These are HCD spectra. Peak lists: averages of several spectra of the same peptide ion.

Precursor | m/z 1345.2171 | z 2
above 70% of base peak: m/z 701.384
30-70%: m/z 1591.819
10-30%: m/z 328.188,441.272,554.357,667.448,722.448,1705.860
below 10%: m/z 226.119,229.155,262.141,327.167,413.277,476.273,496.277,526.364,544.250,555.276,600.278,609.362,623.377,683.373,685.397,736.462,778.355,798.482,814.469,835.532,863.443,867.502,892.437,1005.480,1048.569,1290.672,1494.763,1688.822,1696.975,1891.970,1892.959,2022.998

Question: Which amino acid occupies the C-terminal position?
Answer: It is lysine (K).

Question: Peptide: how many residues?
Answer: Length: 25 residues.

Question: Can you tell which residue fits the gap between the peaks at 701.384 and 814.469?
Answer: The spacing comes out at 113.085. That corresponds to leucine or isoleucine (L/I), residue mass 113.084.

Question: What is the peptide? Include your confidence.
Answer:
1. LDVILLMSVNPGFGGQSFIPQTLDK: 0.99

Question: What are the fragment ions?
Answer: 701.384 [y6], 1591.819 [y15], 554.357 [b5], 441.272 [b4], 1705.860 [y16], 328.188 [b3], 476.273 [y4], 814.469 [y7], 555.276 [internal-PQTLD], 1290.672 [y12], 1892.959 [y18 isotope], 683.373 [y6-H2O], 1891.970 [y18], 798.482 [b7], 1048.569 [y9], 1494.763 [y14], 226.119 [internal-PQ], 867.502 [b8-H2O], 1688.822 [y16-NH3], 327.167 [internal-PQT], 2022.998 [y19], 544.250 [internal-PGFGGQ], 526.364 [a5], 413.277 [a4], 262.141 [y2]

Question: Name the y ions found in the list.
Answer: y2, y4, y6, y7, y9, y12, y14, y15, y16, y18 and y19.

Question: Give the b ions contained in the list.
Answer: b3, b4, b5 and b7.